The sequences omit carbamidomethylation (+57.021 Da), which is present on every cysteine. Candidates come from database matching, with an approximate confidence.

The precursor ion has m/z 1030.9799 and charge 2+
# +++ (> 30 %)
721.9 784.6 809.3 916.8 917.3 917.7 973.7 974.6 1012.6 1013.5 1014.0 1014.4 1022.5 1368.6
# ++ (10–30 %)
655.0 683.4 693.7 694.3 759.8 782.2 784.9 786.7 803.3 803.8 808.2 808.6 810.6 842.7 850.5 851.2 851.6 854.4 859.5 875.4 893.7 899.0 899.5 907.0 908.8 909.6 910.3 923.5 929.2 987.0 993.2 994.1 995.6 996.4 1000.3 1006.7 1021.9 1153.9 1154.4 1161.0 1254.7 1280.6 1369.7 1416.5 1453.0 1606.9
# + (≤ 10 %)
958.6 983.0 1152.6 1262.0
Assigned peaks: y7 808.2; y8 923.5; y9 1022.5; y12 1416.5; y17++ 917.3; b8 782.2; b9 910.3; b13 1368.6; parent-H2O++ 1021.9; b13 M+1 1369.7
Likeliest peptide: EVNGGSTHKEVDDTQSTTR - secure
Modified residues: none
Precursor error: +2.2 ppm
Explained intensity: 22%
Order taken from the database: E1-V2, N3-T7, T14-R19

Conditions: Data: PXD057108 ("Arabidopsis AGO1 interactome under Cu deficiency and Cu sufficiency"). The origin of the sample is Arabidopsis thaliana. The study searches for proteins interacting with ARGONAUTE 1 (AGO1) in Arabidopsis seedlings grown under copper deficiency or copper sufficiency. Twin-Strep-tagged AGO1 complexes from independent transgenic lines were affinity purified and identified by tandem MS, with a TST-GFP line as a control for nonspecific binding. Seedlings grown 12 days on Cu-sufficient or Cu-deficient plates; TST-AGO1 complexes purified on Strep-Tactin XT; short SDS-PAGE, in-gel trypsin digestion, C18 desalting; nanoLC C18 60 min gradient, Orbitrap Fusion positive DDA Top50 with CID ion-trap MS/MS. Experimental condition: strain: Col-0; material: seedlings; time: 12 days growth; extract: Strep-Tactin affinity purification of TST-AGO1 complexes. Proteins were digested with trypsin. Peptides were fragmented with CID and the spectra were recorded on Orbitrap Fusion. Fragment masses are of low resolution, good to about 0.5 m/z.